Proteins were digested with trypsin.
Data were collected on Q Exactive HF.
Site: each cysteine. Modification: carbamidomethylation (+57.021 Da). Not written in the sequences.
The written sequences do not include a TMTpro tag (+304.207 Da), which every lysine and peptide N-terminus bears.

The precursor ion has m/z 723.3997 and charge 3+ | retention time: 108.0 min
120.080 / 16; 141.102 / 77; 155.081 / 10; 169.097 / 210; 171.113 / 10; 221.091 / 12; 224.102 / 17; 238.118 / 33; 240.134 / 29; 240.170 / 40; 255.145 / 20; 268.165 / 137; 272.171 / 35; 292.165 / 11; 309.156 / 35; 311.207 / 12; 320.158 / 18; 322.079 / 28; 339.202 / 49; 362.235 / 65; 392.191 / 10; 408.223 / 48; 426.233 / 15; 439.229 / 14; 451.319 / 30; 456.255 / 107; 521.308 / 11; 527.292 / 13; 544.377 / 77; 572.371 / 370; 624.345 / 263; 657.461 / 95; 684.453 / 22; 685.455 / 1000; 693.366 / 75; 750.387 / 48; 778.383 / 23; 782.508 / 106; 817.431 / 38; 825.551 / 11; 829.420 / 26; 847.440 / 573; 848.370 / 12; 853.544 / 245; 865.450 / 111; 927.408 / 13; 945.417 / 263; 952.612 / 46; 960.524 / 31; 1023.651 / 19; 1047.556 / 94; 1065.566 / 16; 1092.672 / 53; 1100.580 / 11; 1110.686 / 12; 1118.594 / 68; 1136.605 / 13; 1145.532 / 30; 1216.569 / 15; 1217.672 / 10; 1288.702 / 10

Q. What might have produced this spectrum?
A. GPIIPAVASLPGS(+79.97)PAPSPR (0.99)

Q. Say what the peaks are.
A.
- y2, 272.171
- y4, 456.255
- y5, 527.292
- y6, 624.345
- y8, 848.370
- y9, 945.417
- y11, 1145.532
- y12, 1216.569
- b1, 362.235
- b3, 572.371
- b4, 685.455
- b5, 782.508
- b6, 853.544
- b7, 952.612
- b8, 1023.651
- b9, 1110.686
- y2-NH3, 255.145
- y4-NH3, 439.229
- y7-H3PO4, 693.366
- y8-H3PO4, 750.387
- y9-H3PO4, 847.440
- y9-H2O, 927.408
- y10-H3PO4, 960.524
- y11-H3PO4, 1047.556
- y12-H3PO4, 1118.594
- y13-H3PO4, 1217.672
- y14-H3PO4, 1288.702
- b9-H2O, 1092.672
- a3, 544.377
- a4, 657.461
- a6, 825.551
- int PA-CO, 141.102
- int PG, 155.081
- int PA, 169.097
- int AV, 171.113
- int PAV, 268.165
- int PGS(+79.97), 322.079
- int PAVA, 339.202
- int PAVAS, 426.233

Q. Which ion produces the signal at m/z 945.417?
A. m/z 945.417 = y9; the last 9 residues (PGSPAPSPR), charge 1+.

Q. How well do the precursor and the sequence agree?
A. That is an error of +2.1 ppm, since the calculated m/z is 723.3982.